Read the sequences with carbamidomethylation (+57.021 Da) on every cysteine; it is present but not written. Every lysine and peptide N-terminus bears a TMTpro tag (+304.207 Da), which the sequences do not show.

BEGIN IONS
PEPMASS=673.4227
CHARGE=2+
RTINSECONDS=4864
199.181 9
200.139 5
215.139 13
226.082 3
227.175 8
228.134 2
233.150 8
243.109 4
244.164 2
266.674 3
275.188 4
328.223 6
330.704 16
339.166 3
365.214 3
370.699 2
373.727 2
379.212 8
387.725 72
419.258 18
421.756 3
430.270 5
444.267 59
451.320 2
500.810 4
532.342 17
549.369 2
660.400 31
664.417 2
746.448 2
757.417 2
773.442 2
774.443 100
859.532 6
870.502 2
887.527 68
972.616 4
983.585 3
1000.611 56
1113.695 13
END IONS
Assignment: NLQNLLILT
Estimated probability: 99%
Formula: C55[13C]7H109N13[15N]2O17
Share of listed intensity explained: 66%
Neutral mass: 1344.831 Da
Termini: one end was not made by the enzyme
Order not shown by the fragments: L8-T9
Assignments: [(233.150, "y2"), (419.258, "b1"), (532.342, "b2"), (660.400, "b3"), (774.443, "b4"), (887.527, "b5"), (1000.611, "b6"), (1113.695, "b7"), (215.139, "y2-H2O"), (328.223, "y3-H2O"), (757.417, "b4-NH3"), (870.502, "b5-NH3"), (983.585, "b6-NH3"), (746.448, "a4"), (859.532, "a5"), (972.616, "a6"), (664.417, "prec-H2O++"), (199.181, "internal LL-CO"), (200.139, "internal NL-CO"), (227.175, "internal LL"), (228.134, "internal NL"), (243.109, "internal QN")]

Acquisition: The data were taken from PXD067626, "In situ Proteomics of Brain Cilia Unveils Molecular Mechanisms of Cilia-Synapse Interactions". Sample: Mus musculus. Experimental condition: extract: streptavidin-enriched biotinylated proteins; fraction: fraction 9. The enzyme used for digestion was trypsin. Which fragmentation method? HCD.